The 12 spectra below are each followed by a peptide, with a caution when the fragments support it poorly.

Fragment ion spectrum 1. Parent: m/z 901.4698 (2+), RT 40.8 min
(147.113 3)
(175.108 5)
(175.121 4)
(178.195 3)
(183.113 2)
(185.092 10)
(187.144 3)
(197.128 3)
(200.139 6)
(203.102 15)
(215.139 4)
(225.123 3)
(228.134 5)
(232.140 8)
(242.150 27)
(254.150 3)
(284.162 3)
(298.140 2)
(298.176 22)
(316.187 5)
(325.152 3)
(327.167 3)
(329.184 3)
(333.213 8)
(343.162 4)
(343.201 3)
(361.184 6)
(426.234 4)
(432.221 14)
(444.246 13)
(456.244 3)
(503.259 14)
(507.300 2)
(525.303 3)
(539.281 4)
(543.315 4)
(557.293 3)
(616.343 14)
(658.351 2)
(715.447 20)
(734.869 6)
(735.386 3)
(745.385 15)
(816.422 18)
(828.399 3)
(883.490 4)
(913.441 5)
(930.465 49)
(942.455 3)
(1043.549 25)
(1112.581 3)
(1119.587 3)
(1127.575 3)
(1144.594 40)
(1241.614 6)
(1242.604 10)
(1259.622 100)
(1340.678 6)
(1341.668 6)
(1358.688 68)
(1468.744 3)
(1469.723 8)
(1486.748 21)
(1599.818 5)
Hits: {"TTLQVDTLNAELAAE[+57.0215]R": "favoured"}
Explained peaks: 175.108 -> a2, 175.121 -> y1, 185.092 -> b2-H2O, 187.144 -> internal TL-CO, 197.128 -> internal TL-H2O, 200.139 -> internal QV-CO, 203.102 -> b2, 215.139 -> internal TL, 228.134 -> internal QV, 242.150 -> internal LQ, 298.176 -> b3-H2O, 316.187 -> b3, 329.184 -> internal TLN, 343.162 -> internal QVD, 361.184 -> y2, 426.234 -> b4-H2O, 432.221 -> y3, 444.246 -> b4, 456.244 -> internal LQVD, 503.259 -> y4, 525.303 -> b5-H2O, 543.315 -> b5, 616.343 -> y5, 734.869 -> y13-H2O²⁺, 745.385 -> y6, 816.422 -> y7, 913.441 -> y8-NH3, 930.465 -> y8, 1043.549 -> y9, 1127.575 -> y10-NH3, 1144.594 -> y10, 1241.614 -> y11-H2O, 1242.604 -> y11-NH3, 1259.622 -> y11, 1340.678 -> y12-H2O, 1341.668 -> y12-NH3, 1358.688 -> y12, 1468.744 -> y13-H2O, 1469.723 -> y13-NH3, 1486.748 -> y13

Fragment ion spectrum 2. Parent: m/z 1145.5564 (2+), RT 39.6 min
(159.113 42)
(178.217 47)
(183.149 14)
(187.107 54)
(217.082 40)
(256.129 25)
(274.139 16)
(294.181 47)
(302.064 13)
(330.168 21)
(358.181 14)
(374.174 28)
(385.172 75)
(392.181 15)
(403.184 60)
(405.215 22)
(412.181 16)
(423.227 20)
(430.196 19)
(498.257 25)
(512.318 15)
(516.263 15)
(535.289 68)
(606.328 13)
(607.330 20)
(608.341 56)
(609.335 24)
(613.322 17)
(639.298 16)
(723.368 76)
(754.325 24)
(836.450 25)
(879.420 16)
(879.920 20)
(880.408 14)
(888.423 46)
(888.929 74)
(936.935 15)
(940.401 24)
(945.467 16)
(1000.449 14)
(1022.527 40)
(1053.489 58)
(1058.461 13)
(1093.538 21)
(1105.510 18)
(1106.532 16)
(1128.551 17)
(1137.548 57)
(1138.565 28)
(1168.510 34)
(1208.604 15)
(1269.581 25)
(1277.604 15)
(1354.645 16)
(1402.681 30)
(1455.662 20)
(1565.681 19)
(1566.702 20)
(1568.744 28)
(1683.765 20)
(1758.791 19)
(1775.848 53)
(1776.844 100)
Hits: {"SVSELPIM[+31.9898]HQDWLNGKEFK": "probable"}
Backbone bonds with an ion: 11 of 18 | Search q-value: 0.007
Explained peaks: 159.113 -> a2, 187.107 -> b2, 256.129 -> b3-H2O, 274.139 -> b3, 294.181 -> y2, 330.168 -> internal SEL, 374.174 -> internal PIM[+31.9898], 385.172 -> b4-H2O, 403.184 -> b4, 405.215 -> y3-H2O, 423.227 -> y3, 498.257 -> b5-H2O, 516.263 -> b5, 608.341 -> y5, 613.322 -> b6, 754.325 -> internal PIM[+31.9898]HQD, 879.420 -> y14-NH3²⁺, 879.920 -> y14-NH3²⁺ iso1, 1093.538 -> y18-NH3²⁺, 1269.581 -> b11, 1455.662 -> b12, 1568.744 -> b13

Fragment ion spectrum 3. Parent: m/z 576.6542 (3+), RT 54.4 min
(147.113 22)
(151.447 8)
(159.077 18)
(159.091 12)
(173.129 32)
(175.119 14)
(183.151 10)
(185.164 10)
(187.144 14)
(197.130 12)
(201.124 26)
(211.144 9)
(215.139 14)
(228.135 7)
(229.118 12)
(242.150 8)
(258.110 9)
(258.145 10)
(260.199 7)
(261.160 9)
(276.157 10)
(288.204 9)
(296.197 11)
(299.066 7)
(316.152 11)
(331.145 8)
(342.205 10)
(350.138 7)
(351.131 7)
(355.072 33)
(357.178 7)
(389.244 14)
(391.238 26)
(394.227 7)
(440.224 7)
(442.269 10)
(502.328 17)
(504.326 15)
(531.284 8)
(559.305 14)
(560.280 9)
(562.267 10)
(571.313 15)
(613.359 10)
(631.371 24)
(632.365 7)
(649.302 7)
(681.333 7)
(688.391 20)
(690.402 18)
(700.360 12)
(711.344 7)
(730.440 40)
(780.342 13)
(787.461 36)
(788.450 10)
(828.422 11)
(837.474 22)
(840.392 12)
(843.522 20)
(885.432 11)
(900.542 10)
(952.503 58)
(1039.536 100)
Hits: {"LTVQEE[+57.0215]QIVELIEK": "uncertain", "LTVQEEQIVE[+57.0215]LIEK": "outside chance", "LTVQE[+57.0215]EQIVELIEK": "outside chance"}
The doubt is over which residue is modified.
Explained peaks (first sequence): 147.113 -> y1, 187.144 -> a2, 197.130 -> b2-H2O, 215.139 -> b2, 258.145 -> y2-H2O, 276.157 -> y2, 296.197 -> b3-H2O, 342.205 -> internal IVE, 357.178 -> internal VQE, 389.244 -> y3, 442.269 -> b4, 502.328 -> y4, 571.313 -> b5, 613.359 -> y5-H2O, 631.371 -> y5, 730.440 -> y6, 843.522 -> y7, 885.432 -> b7

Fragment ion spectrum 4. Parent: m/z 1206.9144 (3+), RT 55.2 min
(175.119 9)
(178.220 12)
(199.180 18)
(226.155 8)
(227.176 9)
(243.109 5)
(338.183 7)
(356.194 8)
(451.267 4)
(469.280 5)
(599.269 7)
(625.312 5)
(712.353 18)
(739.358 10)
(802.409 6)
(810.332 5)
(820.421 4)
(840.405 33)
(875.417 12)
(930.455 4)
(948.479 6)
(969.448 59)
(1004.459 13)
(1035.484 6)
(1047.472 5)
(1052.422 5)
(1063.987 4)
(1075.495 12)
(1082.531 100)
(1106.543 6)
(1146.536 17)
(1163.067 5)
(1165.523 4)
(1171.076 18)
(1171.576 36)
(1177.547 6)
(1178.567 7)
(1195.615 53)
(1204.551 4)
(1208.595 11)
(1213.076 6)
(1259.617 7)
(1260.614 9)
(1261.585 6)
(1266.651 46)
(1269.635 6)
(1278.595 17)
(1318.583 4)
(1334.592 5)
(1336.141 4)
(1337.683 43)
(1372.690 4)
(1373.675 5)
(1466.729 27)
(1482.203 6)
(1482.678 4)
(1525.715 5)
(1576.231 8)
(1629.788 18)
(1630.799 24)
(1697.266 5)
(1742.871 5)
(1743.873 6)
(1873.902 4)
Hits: {"LLGGQTSYQSAGDPKEDELYEAAIIETNC[+71.0371]IYR": "favoured"}
Explained peaks: 175.119 -> y1, 199.180 -> a2, 226.155 -> internal PK, 227.176 -> b2, 243.109 -> internal GGQ, 338.183 -> y2, 356.194 -> internal LGGQ, 451.267 -> y3, 469.280 -> b5, 599.269 -> internal PKEDE, 625.312 -> y4, 712.353 -> internal PKEDEL, 739.358 -> y5, 802.409 -> b8-H2O, 820.421 -> b8, 840.405 -> y6, 948.479 -> b9, 969.448 -> y7, 1082.531 -> y8, 1106.543 -> b11, 1146.536 -> b12-NH3, 1171.076 -> y19²⁺, 1171.576 -> y19²⁺ iso1, 1195.615 -> y9, 1266.651 -> y10, 1278.595 -> b13, 1336.141 -> y23²⁺, 1337.683 -> y11, 1466.729 -> y12, 1576.231 -> b29-NH3²⁺, 1629.788 -> y13, 1630.799 -> y13 iso1, 1742.871 -> y14, 1743.873 -> y14 iso1

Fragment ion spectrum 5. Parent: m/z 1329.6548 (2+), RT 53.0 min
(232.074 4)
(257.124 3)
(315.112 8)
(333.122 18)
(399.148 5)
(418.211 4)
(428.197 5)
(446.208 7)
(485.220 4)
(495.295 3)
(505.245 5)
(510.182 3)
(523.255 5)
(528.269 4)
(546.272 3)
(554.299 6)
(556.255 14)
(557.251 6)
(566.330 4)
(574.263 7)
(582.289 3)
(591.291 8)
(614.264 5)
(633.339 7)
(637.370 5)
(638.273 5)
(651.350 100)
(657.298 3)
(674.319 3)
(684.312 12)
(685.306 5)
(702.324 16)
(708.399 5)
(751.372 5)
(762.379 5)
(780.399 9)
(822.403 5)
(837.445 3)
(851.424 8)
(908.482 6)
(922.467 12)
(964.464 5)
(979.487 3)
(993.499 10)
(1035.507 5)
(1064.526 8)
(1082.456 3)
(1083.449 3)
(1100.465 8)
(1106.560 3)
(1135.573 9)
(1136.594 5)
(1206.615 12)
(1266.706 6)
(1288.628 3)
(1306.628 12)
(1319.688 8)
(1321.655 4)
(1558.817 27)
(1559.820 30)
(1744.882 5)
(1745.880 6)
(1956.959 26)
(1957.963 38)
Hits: {"C[+71.0371]GTLGAQPDGEPAALAAAAAAEPPFYK": "favoured"}
Explained peaks: 232.074 -> b2, 257.124 -> internal GAQ, 315.112 -> b3-H2O, 333.122 -> b3, 399.148 -> internal PDGE, 418.211 -> a4, 428.197 -> b4-H2O, 446.208 -> b4, 485.220 -> b5-H2O, 505.245 -> internal PPFY, 546.272 -> a6, 554.299 -> y4, 556.255 -> b6-H2O, 574.263 -> b6, 651.350 -> y5, 684.312 -> b7-H2O, 685.306 -> b7-NH3, 702.324 -> b7, 762.379 -> y6-H2O, 780.399 -> y6, 851.424 -> y7, 922.467 -> y8, 993.499 -> y9, 1064.526 -> y10, 1082.456 -> b11-H2O, 1083.449 -> b11-NH3, 1100.465 -> b11, 1135.573 -> y11, 1206.615 -> y12, 1319.688 -> y13, 1558.817 -> y16, 1559.820 -> y16 iso1, 1744.882 -> y18, 1745.880 -> y18 iso1, 1956.959 -> y20, 1957.963 -> y20 iso1

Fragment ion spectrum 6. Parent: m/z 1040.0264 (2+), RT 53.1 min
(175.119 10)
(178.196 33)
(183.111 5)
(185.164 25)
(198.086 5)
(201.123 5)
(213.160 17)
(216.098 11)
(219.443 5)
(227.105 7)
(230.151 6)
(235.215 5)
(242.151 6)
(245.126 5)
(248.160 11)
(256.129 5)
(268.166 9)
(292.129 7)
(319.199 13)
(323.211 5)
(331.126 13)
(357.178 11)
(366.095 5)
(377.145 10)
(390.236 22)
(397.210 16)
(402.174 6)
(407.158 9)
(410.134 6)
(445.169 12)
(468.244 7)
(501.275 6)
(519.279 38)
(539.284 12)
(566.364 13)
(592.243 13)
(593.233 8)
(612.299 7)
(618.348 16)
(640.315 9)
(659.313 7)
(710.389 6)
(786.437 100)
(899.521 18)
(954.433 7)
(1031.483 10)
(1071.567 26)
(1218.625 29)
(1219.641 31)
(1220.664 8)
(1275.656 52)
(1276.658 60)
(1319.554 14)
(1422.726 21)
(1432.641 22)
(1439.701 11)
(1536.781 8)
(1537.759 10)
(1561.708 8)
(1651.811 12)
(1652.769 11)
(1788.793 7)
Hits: {"LVSQDNFGFD[+57.0215]LPAVEAATK": "probable"}
Backbone bonds with an ion: 14 of 18 | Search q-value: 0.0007 | Source protein: Spectrin beta chain, non-erythrocytic 1 (SPTBN1, Q01082) | Species: Homo sapiens
Explained peaks: 185.164 -> a2, 198.086 -> internal SQ-H2O, 213.160 -> b2, 216.098 -> internal SQ, 230.151 -> y2-H2O, 248.160 -> y2, 268.166 -> internal PAV, 319.199 -> y3, 331.126 -> internal SQD, 377.145 -> internal DNF, 390.236 -> y4, 397.210 -> internal PAVE, 445.169 -> internal SQDN, 468.244 -> internal PAVEA, 501.275 -> y5-H2O, 519.279 -> y5, 539.284 -> internal PAVEAA, 618.348 -> y6, 786.437 -> y8, 899.521 -> y9, 1071.567 -> y10, 1218.625 -> y11, 1275.656 -> y12, 1276.658 -> y12 iso1, 1422.726 -> y13, 1536.781 -> y14, 1651.811 -> y15

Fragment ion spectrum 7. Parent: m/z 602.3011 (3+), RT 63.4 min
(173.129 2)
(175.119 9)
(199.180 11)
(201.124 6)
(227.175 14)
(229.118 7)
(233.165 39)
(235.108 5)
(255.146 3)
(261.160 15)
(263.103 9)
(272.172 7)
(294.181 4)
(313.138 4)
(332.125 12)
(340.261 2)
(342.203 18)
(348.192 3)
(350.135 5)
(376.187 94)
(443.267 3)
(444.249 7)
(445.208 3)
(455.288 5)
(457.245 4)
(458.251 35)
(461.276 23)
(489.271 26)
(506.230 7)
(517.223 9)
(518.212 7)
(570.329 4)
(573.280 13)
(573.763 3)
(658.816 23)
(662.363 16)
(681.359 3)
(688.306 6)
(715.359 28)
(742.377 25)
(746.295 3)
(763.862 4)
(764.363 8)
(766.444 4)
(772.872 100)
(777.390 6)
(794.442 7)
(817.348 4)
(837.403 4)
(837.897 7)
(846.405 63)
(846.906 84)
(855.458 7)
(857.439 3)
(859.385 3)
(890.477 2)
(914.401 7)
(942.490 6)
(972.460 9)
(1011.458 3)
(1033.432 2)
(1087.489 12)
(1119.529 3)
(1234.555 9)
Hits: no confident match

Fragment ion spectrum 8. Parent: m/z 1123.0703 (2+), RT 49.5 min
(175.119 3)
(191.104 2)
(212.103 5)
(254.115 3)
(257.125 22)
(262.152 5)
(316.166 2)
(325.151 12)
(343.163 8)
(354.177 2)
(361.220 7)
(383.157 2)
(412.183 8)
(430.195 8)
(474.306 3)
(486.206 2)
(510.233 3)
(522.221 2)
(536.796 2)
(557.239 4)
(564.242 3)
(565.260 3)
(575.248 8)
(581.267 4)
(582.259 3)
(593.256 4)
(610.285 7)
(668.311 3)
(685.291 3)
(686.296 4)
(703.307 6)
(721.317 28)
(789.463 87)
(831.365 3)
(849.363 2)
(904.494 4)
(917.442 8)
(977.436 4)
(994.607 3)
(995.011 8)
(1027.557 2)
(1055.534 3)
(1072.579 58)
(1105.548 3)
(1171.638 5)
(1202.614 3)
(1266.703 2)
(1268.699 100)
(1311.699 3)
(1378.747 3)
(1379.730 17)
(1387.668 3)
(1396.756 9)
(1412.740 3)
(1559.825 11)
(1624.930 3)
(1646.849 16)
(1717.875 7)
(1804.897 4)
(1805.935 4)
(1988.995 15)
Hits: {"[+57.0215]-AQPSSASYQPVPADPFAIVSR": "favoured"}
Explained peaks: 175.119 -> y1, 257.125 -> b2, 262.152 -> y2, 316.166 -> internal PFA, 343.163 -> internal PSSA, 354.177 -> b3, 361.220 -> y3, 430.195 -> internal PSSAS, 474.306 -> y4, 510.233 -> b5-H2O, 536.796 -> y10²⁺, 581.267 -> b6-H2O, 582.259 -> b6-NH3, 593.256 -> internal PSSASY, 668.311 -> b7-H2O, 789.463 -> y7, 831.365 -> b8-H2O, 849.363 -> b8, 904.494 -> y8, 977.436 -> b9, 995.011 -> y19²⁺, 1055.534 -> y10-NH3, 1072.579 -> y10, 1171.638 -> y11, 1268.699 -> y12, 1378.747 -> y13-H2O, 1379.730 -> y13-NH3, 1396.756 -> y13, 1559.825 -> y14, 1646.849 -> y15, 1717.875 -> y16, 1804.897 -> y17, 1988.995 -> y19

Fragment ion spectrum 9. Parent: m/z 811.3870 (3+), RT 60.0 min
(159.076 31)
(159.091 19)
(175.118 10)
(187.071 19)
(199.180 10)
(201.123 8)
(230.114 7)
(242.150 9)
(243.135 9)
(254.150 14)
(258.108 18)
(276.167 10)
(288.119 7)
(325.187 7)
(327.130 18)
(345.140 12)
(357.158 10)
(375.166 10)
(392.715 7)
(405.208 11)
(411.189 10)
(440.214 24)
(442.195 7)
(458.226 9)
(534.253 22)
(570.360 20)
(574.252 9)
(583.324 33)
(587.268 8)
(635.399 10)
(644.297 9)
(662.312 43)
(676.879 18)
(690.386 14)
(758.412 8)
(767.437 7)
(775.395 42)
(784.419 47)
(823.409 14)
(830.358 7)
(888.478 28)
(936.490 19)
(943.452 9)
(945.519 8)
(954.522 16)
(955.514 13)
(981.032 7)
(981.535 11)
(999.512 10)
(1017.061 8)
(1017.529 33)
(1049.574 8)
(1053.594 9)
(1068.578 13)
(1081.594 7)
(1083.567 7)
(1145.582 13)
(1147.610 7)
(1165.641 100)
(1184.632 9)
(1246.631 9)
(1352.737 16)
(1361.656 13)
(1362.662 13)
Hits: {"DAASLES[+27.9949]QLQDTQELLQEETR": "probable"}
Backbone bonds with an ion: 17 of 20 | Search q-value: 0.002 | Source protein: Myosin-10 (MYH10, P35580) | Species: Homo sapiens
Explained peaks: 159.076 -> a2, 175.118 -> y1, 187.071 -> b2, 201.123 -> internal SL, 230.114 -> a3, 242.150 -> internal QL, 243.135 -> internal LE, 258.108 -> b3, 276.167 -> y2, 327.130 -> b4-H2O, 345.140 -> b4, 405.208 -> y3, 440.214 -> b5-H2O, 458.226 -> b5, 534.253 -> y4, 587.268 -> b6, 644.297 -> y5-H2O, 662.312 -> y5, 775.395 -> y6, 830.358 -> b8, 888.478 -> y7, 999.512 -> y8-H2O, 1017.529 -> y8, 1145.582 -> y9, 1246.631 -> y10, 1361.656 -> y11, 1362.662 -> y11 iso1

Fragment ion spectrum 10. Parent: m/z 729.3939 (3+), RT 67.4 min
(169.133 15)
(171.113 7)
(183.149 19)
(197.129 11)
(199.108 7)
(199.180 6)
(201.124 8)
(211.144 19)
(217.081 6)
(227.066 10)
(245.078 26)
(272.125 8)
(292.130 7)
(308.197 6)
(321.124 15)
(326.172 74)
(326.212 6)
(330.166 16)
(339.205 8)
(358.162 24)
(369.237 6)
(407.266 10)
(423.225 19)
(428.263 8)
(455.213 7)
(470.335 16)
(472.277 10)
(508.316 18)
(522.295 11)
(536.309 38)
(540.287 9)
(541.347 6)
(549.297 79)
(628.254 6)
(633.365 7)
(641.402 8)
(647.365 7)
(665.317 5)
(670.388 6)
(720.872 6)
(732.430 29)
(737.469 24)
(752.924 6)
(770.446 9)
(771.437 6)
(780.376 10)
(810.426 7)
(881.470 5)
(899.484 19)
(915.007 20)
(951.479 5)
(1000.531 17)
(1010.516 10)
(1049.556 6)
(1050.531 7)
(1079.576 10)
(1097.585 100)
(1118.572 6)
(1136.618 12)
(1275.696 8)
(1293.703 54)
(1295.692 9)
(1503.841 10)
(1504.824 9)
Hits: {"[+27.9949]-SELPLDPLPVPTEEGNPLLK": "probable"}
Backbone bonds with an ion: 12 of 19 | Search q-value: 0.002 | Source protein: Neutral amino acid transporter B(0) (SLC1A5, Q15758) | Species: Homo sapiens
Explained peaks: 169.133 -> internal PV-CO, 171.113 -> internal PT-CO, 183.149 -> internal LP-CO, 197.129 -> internal PV, 199.108 -> internal PT, 211.144 -> internal LP, 217.081 -> a2, 227.066 -> b2-H2O, 245.078 -> b2, 308.197 -> internal PLP, 326.172 -> internal PLD, 330.166 -> a3, 358.162 -> b3, 407.266 -> internal PLPV, 423.225 -> internal PLDP, 455.213 -> b4, 470.335 -> y4, 536.309 -> internal PLDPL, 540.287 -> y10-H2O²⁺, 549.297 -> y10²⁺, 628.254 -> internal PTEEGN, 633.365 -> internal PLDPLP, 641.402 -> y6, 647.365 -> y12²⁺, 665.317 -> b6-H2O, 770.446 -> y7, 780.376 -> b7, 881.470 -> y8-H2O, 899.484 -> y8, 915.007 -> y17²⁺, 1000.531 -> y9, 1079.576 -> y10-H2O, 1097.585 -> y10, 1275.696 -> y12-H2O, 1293.703 -> y12, 1503.841 -> y14

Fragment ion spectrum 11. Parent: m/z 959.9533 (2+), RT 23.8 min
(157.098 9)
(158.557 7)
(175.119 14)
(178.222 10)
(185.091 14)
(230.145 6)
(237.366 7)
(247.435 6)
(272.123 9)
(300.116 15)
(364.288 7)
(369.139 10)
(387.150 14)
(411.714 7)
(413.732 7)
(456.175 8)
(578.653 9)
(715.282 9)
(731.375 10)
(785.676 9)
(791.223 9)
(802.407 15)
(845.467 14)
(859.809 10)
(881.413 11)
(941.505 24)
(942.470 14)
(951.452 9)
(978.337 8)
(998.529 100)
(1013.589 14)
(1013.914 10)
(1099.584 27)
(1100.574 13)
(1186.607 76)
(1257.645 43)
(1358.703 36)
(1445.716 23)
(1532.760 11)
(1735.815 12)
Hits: {"SPSDSSTASTPVAEQIE[+57.0215]R": "uncertain", "SPSDSSTASTPVAE[+57.0215]QIER": "outside chance"}
The doubt is over which residue is modified.
Explained peaks (first sequence): 157.098 -> a2, 175.119 -> y1, 185.091 -> b2, 272.123 -> b3, 369.139 -> b4-H2O, 387.150 -> b4, 456.175 -> b5-H2O, 715.282 -> b8-H2O, 731.375 -> y5, 802.407 -> y6, 951.452 -> prec-NH3²⁺, 998.529 -> y8, 1099.584 -> y9, 1186.607 -> y10, 1257.645 -> y11, 1358.703 -> y12, 1445.716 -> y13, 1532.760 -> y14

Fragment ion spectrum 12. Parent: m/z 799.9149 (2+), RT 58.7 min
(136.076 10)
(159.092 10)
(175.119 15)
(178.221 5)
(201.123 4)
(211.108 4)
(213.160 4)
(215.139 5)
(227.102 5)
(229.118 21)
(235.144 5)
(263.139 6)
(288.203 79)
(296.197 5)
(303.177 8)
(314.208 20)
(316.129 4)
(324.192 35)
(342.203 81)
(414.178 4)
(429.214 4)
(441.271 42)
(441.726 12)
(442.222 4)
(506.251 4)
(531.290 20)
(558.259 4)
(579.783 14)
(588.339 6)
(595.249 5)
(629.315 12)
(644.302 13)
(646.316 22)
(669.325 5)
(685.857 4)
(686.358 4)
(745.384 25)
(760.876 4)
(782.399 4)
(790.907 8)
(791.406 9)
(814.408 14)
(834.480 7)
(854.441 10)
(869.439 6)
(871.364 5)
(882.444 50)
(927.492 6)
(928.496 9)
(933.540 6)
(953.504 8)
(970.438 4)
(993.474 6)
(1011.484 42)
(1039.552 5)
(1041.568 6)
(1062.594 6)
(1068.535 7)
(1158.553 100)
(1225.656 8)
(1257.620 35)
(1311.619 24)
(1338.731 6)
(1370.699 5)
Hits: {"[+27.9949]-VTLVFEHVDQDLR": "favoured", "VT[+27.9949]LVFEHVDQDLR": "outside chance"}
The doubt is over which residue is modified.
Source protein: Cyclin-dependent kinase 4 (CDK4, P11802) | Species: Homo sapiens
Explained peaks (first sequence): 175.119 -> y1, 201.123 -> a2, 211.108 -> b2-H2O, 213.160 -> internal LV, 215.139 -> internal TL, 229.118 -> b2, 288.203 -> y2, 314.208 -> a3, 324.192 -> b3-H2O, 342.203 -> b3, 414.178 -> internal FEH, 441.271 -> b4, 441.726 -> y7²⁺, 506.251 -> y8²⁺, 531.290 -> y4, 579.783 -> y9²⁺, 588.339 -> b5, 629.315 -> y10²⁺, 646.316 -> y5, 685.857 -> y11²⁺, 686.358 -> y11²⁺ iso1, 745.384 -> y6, 790.907 -> prec-H2O²⁺, 791.406 -> prec-NH3²⁺, 854.441 -> b7, 882.444 -> y7, 953.504 -> b8, 993.474 -> y8-H2O, 1011.484 -> y8, 1068.535 -> b9, 1158.553 -> y9, 1257.620 -> y10, 1311.619 -> b11, 1370.699 -> y11

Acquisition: The sample derives from Homo sapiens. The protease here was trypsin. MS2 spectra: HCD, acquired on Orbitrap Fusion Lumos.